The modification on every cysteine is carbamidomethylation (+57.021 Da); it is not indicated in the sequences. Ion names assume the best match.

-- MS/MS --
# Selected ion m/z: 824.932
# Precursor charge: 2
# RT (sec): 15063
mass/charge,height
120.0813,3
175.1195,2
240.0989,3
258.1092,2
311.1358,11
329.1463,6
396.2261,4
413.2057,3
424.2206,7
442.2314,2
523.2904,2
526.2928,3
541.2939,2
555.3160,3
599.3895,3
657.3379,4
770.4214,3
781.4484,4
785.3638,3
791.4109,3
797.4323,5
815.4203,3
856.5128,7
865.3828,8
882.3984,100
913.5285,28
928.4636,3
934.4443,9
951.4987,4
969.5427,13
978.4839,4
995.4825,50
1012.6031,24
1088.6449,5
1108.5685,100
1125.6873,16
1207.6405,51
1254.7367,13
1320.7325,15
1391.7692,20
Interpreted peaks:
immonium F: 120.08
y1+: 175.12
b2-H2O+: 240.10
b2+: 258.11
b3-H2O+: 311.14
b3+: 329.15
b4-H2O+: 424.22
b4+: 442.23
b5-H2O+: 523.29
y7+: 882.40
y8+: 995.48
y9+: 1108.57
y10+: 1207.64
y11+: 1320.73
y12+: 1391.77
Match: EQALVLLPTFACMR 99%
Chemical formula: C73H121N19O20S2
Matched intensity: 68%
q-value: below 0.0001

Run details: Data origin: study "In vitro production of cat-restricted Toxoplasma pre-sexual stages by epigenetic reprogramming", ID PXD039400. Species in the dataset: Homo sapiens and Toxoplasma gondii RH. Digestion: trypsin. The instrument used was Q Exactive HF.